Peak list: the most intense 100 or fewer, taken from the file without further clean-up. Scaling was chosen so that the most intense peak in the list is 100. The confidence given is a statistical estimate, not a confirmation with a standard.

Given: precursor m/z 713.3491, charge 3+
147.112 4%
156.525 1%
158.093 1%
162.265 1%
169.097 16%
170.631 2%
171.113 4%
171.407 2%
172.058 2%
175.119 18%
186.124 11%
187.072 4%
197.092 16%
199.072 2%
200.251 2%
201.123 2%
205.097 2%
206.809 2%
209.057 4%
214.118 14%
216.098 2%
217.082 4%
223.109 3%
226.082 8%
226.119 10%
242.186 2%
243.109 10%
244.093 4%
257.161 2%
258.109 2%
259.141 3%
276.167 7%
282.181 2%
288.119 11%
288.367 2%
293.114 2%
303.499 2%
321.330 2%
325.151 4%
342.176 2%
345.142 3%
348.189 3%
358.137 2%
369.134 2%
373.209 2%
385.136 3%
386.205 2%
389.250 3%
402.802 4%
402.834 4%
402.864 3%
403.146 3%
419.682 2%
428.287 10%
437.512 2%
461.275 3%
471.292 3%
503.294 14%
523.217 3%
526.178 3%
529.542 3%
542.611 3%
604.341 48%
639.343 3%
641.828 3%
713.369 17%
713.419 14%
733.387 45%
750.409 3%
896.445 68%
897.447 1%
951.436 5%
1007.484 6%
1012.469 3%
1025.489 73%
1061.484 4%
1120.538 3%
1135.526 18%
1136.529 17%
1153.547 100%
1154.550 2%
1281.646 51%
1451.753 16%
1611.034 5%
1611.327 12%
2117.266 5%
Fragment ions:
y1 +R	175.12
y2 +T	276.17
y3 +L	389.25
y4 +N	503.29
y5 +T	604.34
y6 +E	733.39
y7 +Y	896.45
y8 +E	1025.49
y9 +Q	1153.55
y10 +K	1281.65
y12 +GI	1451.75
b2 +VN	214.12
b3 +Q	342.18
y1-17	158.09
y2-17	259.14
y8-18	1007.48
b2-17	197.09
b3-17	325.15
a2	186.12
internal GI	171.11
internal EG	187.07
internal DT-18	199.07
internal TN	216.10
internal DT	217.08
internal IK	242.19
internal NQ	243.11
internal QD	244.09
internal KQ	257.16
internal QE	258.11
internal TEG	288.12
internal EY	293.11
internal QDT	345.14
internal NQD	358.14
internal KQE	386.21
internal DTEG	403.15
y7 iso1	897.45
y9 iso1	1154.55
Possible peptides:
- VNQDTEGIKQEYETNLTR: 99%
Mods: none; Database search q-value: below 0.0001; Protein: Putative transforming acidic coiled-coil containing protein 1/2 (A0A3Q0KF23); Position in protein: 379-396; Observed mass: 2137.025 Da

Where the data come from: Sample organism: Schistosoma mansoni. Experimental condition: material: esophageal fragment; time: adult, 45 days after mouse infection. The digest was prepared with trypsin.